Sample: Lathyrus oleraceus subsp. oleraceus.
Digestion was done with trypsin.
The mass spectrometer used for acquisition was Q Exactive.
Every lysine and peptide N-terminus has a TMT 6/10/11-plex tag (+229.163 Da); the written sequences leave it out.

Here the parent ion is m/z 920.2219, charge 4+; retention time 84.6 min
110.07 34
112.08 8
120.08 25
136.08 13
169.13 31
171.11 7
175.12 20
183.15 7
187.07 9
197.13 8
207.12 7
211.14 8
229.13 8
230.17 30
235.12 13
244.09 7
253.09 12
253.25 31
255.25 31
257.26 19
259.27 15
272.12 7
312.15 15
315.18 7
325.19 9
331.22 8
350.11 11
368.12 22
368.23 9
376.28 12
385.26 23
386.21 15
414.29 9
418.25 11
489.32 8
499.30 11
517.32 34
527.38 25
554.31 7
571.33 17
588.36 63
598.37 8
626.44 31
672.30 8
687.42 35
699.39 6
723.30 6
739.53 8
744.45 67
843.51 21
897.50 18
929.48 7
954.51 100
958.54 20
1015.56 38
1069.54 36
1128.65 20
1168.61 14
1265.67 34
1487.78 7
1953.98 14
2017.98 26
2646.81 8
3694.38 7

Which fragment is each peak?
954.51 is y8; 744.45 is b6; 588.36 is b4; 1015.56 is b9; 1069.54 is y9; 687.42 is b5; 110.07 is imm. H; 517.32 is b3; 1265.67 is y11; 169.13 is internal PV-28; 230.17 is cleaved tag; 2017.98 is b17; 120.08 is imm. F; 385.26 is y3; 368.12 is internal HDD; 843.51 is b7; 175.12 is y1; 958.54 is b8; 1128.65 is b10; 897.50 is y7; 571.33 is y4; 312.15 is internal PVD; 1168.61 is y10; 1953.98 is b17-64; 253.09 is internal HD; 418.25 is b2; 368.23 is y3-17; 325.19 is internal PLN; 489.32 is a3; 331.22 is b1; 197.13 is internal PV; 211.14 is internal PL; 183.15 is internal PL-28; 171.11 is internal VA; 272.12 is internal GVD; 554.31 is y4-17; 699.39 is y5

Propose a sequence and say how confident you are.
* TSVAVGVDGIFM(ox)EVHDDPLNAPVDGPTQWPLR 98%

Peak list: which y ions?
y1, y3, y4, y5, y7, y8, y9, y10 and y11.

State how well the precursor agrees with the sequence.
The theoretical m/z is 920.2172, which gives an error of +5.1 ppm.